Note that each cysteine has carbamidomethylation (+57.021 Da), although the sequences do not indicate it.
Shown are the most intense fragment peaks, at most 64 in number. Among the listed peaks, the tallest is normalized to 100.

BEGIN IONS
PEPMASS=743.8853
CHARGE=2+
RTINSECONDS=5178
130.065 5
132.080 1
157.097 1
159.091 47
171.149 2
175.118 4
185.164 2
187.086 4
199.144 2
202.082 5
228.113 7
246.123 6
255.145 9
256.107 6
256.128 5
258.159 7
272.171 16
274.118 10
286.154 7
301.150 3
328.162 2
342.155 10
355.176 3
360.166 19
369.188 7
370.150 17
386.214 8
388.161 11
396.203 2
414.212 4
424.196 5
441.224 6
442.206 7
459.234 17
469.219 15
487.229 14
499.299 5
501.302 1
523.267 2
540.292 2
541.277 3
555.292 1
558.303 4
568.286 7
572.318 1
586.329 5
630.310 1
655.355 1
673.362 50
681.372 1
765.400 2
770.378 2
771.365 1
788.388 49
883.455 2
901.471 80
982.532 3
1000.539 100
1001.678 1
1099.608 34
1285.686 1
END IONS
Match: GGSWVVIDSSINPR (confidence 99%)
Mods: none
Chemical formula: C65H103N19O21
Intensity explained: 87%
Source protein: Acetyl-CoA carboxylase 1 (ACACA, Q13085)
Neutral mass: 1485.756 Da
Residues whose order the peaks leave open: G1-S3
Annotated peaks: immonium W 159.091 | internal VV-CO 171.149 | y1 175.118 | internal VV 199.144 | b3 202.082 | internal SW-CO 246.123 | y2-NH3 255.145 | internal SW-H2O 256.107 | internal WV-CO 258.159 | y2 272.171 | internal SW 274.118 | internal WV 286.154 | a4 360.166 | y3-NH3 369.188 | b4-H2O 370.150 | y3 386.214 | b4 388.161 | a5 459.234 | b5-H2O 469.219 | b5 487.229 | y4 499.299 | b6-H2O 568.286 | y5 586.329 | y6-H2O 655.355 | y6 673.362 | b7-H2O 681.372 | y7-H2O 770.378 | y7-NH3 771.365 | y7 788.388 | y8-H2O 883.455 | y8 901.471 | y9-H2O 982.532 | y9 1000.539 | y10 1099.608 | y11 1285.686

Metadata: Organisms in this study: Homo sapiens and Mus musculus. Protein digestion was performed with trypsin. Measurements were performed with Orbitrap Exploris 480 as the instrument.